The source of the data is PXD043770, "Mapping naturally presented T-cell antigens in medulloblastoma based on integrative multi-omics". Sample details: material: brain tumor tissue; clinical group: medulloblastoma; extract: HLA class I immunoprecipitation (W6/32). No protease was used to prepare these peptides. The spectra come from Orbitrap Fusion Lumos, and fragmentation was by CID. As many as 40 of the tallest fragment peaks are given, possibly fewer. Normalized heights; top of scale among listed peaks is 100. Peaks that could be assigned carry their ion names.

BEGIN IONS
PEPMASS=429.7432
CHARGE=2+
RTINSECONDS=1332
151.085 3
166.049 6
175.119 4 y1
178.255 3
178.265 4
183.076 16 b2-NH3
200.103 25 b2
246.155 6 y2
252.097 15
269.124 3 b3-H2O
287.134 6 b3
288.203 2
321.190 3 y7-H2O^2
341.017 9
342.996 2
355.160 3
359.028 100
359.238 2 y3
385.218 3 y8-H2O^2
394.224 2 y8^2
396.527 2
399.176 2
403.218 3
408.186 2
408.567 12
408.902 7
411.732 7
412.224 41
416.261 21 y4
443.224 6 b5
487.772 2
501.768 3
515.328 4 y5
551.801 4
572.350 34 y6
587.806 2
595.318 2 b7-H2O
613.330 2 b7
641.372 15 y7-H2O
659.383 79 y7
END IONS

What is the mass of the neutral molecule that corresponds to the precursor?
Applying (m/z − 1.00728) × 2 yields 857.472 Da.

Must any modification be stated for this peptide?
Modifications to report: none.

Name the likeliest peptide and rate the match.
AQSGVGLAR (confidence 0.99)

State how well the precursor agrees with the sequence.
Theoretical m/z 429.7432; mass error -0.1 ppm.

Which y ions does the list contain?
y1, y2, y3, y4, y5, y6, y7 and y8.

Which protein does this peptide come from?
Transcription factor COE3 (EBF3, Q9H4W6), residues 43 to 51 (shared; other genes: 2).